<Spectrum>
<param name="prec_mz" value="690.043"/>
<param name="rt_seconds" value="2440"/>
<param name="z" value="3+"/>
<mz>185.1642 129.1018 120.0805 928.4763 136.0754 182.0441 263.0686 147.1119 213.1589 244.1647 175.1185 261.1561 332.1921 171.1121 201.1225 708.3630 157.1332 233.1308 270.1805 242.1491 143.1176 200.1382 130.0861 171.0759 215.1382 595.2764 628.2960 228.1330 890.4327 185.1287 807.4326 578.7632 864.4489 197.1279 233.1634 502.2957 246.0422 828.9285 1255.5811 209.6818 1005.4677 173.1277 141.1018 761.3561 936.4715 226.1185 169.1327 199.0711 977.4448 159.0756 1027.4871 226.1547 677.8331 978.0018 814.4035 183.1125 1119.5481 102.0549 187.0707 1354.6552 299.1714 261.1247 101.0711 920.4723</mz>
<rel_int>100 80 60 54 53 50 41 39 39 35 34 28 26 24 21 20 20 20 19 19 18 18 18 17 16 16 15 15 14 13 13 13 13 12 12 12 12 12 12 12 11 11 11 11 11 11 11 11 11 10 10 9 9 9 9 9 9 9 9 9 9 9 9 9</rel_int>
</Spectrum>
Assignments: 147.1119 (y1 +K); 261.1561 (y2 +N); 332.1921 (y3 +A); 502.2957 (y5 +AV); 828.9285 (y16(2+)); 864.4489 (y17(2+) +A); 928.4763 (y19(2+) +GA); 978.0018 (y20(2+) +V); 213.1589 (b2 +IV); 270.1805 (b3 +G); 129.1018 (y1-H2O); 130.0861 (y1-NH3); 185.1642 (a2); 228.1330 (int. VGA); 242.1491 (int. AVA); 299.1714 (int. VGAA); 102.0549 (E immonium)
Possible peptides:
1. IVGAAAEEGRDLDAVVAVANK (90%)
Modified residues: none
Formula: C88H150N26O31
Matched intensity: 38%
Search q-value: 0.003
Residues whose order the peaks leave open: A6-V16, A17-V18

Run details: Digestion protease: trypsin. Instrument for these spectra: Q Exactive HF.